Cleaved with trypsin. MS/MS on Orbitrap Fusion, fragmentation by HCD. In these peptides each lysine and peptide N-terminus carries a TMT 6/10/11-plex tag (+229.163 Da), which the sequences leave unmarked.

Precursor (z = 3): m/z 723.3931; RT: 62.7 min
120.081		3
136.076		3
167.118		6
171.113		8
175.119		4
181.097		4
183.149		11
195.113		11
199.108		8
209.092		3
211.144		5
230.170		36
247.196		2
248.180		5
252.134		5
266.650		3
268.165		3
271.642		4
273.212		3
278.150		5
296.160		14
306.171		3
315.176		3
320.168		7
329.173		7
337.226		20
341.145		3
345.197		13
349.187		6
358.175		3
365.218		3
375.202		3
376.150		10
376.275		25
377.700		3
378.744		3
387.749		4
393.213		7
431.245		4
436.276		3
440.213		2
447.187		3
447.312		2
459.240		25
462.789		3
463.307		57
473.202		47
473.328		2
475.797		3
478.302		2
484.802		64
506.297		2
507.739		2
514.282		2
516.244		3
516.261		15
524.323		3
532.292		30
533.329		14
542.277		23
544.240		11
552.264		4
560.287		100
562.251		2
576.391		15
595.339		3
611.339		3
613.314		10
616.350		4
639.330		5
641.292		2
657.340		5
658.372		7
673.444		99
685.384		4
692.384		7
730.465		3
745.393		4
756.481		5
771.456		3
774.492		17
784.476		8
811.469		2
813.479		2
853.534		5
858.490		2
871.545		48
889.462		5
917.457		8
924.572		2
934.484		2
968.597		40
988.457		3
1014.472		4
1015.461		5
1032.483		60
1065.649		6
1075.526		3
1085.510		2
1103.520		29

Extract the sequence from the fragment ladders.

Precursor: m/z 723.3931; charge: 3+; neutral mass: 2167.157 Da.

Reading the y ions from the C-terminus, with water plus a proton (19.018) as the start:
y1 376.275: +357.257 = K(+229.16)
y2 463.307: +87.032 = S
y3 576.391: +113.084 = L/I
y4 673.444: +97.053 = P
y5 774.492: +101.048 = T
y6 871.545: +97.053 = P
y7 968.597: +97.052 = P
y8 1065.649: +97.052 = P
From: last y ion; to: whole peptide (MH+); difference: 1102.52 = a stretch of undetermined residues

b ladder, read from the N-terminal end, beginning with a proton (1.007):
b1 345.197: +344.190 = D with the terminal +229.16
b2 459.240: +114.043 = N
b3 560.287: +101.047 = T
b4 657.340: +97.053 = P
b6 917.457: +260.117 = possibly L/I + M(+15.99), or P + Y
b7 1032.483: +115.026 = D
b8 1103.520: +71.037 = A

Partial sequence: DNTP[260.117 Da]DAPPPTPLSK. Each L may be isoleucine.

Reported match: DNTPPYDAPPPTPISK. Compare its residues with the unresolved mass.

260.117 Da is PY, whose residues add up to 260.116.
Total: 2167.157 Da calculated, 2167.157 Da from the precursor.

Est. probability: 99%
Peaks accounted for:
m/z 376.275: y1
m/z 463.307: y2
m/z 576.391: y3
m/z 673.444: y4
m/z 337.226: y4²⁺
m/z 774.492: y5
m/z 387.749: y5²⁺
m/z 871.545: y6
m/z 436.276: y6²⁺
m/z 968.597: y7
m/z 484.802: y7²⁺
m/z 1065.649: y8
m/z 533.329: y8²⁺
m/z 345.197: b1
m/z 459.240: b2
m/z 560.287: b3
m/z 657.340: b4
m/z 917.457: b6
m/z 1032.483: b7
m/z 1103.520: b8
m/z 756.481: y5-H2O
m/z 378.744: y5-H2O²⁺
m/z 853.534: y6-H2O
m/z 475.797: y7-H2O²⁺
m/z 524.323: y8-H2O²⁺
m/z 542.277: b3-H2O
m/z 639.330: b4-H2O
m/z 1014.472: b7-H2O
m/z 1015.461: b7-NH3
m/z 1085.510: b8-H2O
m/z 431.245: a2
m/z 532.292: a3
m/z 889.462: a6
m/z 1075.526: a8
m/z 167.118: PP-CO internal
m/z 171.113: TP-CO internal
m/z 181.097: TP-H2O internal
m/z 183.149: PI-CO internal
m/z 195.113: PP internal
m/z 199.108: TP internal
m/z 211.144: PI internal
m/z 278.150: TPP-H2O internal
m/z 296.160: TPP internal
m/z 358.175: PPY internal
m/z 376.150: PYD internal
m/z 393.213: PPPT internal
m/z 447.187: PYDA internal
m/z 473.202: PPYD internal
m/z 506.297: PPTPI internal
m/z 544.240: PPYDA internal
m/z 641.292: PPYDAP internal
m/z 136.076: immonium Y
m/z 230.170: cleaved tag